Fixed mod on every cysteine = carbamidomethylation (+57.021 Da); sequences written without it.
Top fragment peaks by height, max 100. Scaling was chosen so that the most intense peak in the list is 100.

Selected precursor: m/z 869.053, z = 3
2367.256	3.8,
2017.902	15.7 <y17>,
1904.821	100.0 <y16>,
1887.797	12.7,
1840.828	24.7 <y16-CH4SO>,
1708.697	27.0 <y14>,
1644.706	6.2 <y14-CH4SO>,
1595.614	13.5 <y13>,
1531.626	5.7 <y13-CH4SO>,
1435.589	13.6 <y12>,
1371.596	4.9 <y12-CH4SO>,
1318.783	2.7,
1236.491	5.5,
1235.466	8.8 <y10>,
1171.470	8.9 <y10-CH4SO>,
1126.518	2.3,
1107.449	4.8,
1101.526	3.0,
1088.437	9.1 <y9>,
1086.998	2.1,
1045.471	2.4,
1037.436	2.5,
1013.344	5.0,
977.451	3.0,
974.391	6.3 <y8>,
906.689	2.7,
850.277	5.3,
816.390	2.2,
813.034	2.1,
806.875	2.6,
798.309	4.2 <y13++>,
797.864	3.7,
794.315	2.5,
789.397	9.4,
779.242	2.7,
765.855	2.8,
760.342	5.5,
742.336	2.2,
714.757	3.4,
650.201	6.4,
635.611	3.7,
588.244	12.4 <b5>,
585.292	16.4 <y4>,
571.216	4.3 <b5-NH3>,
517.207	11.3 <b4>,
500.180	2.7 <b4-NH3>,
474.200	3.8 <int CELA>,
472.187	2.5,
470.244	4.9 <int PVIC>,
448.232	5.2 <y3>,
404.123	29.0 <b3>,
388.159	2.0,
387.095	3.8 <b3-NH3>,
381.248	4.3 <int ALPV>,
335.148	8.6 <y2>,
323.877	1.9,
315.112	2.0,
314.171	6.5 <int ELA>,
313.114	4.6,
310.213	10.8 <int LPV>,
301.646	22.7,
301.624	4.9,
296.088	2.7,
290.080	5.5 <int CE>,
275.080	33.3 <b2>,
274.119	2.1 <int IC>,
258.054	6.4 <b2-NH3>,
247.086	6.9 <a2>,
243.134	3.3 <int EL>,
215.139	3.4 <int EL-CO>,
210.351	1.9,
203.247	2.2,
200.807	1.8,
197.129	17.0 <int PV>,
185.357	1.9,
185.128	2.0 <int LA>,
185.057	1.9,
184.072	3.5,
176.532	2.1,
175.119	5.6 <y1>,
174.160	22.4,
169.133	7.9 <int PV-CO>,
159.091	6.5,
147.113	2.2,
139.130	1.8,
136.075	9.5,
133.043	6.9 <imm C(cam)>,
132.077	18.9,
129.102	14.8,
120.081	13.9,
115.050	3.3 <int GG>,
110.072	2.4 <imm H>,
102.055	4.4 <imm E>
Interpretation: NCELALPVICSIM[Oxidation]NGGCDHLCR, very high, 99%
Modified residues: oxidation on M13
Calculated monoisotopic mass: 2604.1375 Da
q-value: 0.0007
Stretches of unproven order: N1-C2, P7-V8, S11-I12, G15-D18

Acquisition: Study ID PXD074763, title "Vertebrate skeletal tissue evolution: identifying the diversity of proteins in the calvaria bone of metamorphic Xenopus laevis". organism=Xenopus laevis. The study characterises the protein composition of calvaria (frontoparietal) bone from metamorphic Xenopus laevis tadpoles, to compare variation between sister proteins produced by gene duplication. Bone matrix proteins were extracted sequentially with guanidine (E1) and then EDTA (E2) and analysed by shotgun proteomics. Proteins were proteolysed with trypsin. Data were collected on Q Exactive HF-X. Where isotope peaks gave a fragment's charge, it was converted to its singly charged m/z.